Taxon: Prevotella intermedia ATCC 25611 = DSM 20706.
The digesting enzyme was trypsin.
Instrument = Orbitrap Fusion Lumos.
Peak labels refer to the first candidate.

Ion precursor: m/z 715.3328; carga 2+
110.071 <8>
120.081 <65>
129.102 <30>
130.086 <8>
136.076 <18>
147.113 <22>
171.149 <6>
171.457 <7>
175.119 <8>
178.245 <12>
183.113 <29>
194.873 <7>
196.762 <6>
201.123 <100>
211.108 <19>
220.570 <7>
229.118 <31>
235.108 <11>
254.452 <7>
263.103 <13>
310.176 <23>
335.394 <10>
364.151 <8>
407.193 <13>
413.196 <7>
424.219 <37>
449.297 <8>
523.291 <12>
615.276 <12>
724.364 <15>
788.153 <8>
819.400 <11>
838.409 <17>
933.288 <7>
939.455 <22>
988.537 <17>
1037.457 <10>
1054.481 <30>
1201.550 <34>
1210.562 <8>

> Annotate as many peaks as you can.
147.113 = y1; 310.176 = y2; 424.219 = y3; 523.291 = y4; 724.364 = y6; 838.409 = y7; 939.455 = y8; 1054.481 = y9; 1201.550 = y10; 229.118 = b2; 129.102 = y1-H2O; 130.086 = y1-NH3; 407.193 = y3-NH3; 1037.457 = y9-NH3; 211.108 = b2-H2O; 201.123 = a2; 235.108 = FD-CO internal; 263.103 = FD internal; 364.151 = FDT internal; 120.081 = imm F; 136.076 = imm Y

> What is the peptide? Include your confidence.
EVFDTNNSVNYK
Estimated probability: 99%
Other candidates: n/a

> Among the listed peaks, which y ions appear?
y1, y2, y3, y4, y6, y7, y8, y9 and y10.

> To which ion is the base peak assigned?
m/z 201.123 is a2: the first 2 residues (EV), charge 1+, minus CO.

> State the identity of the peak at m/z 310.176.
That's y2 at m/z 310.176, in other words the last 2 residues (YK), charge 1+.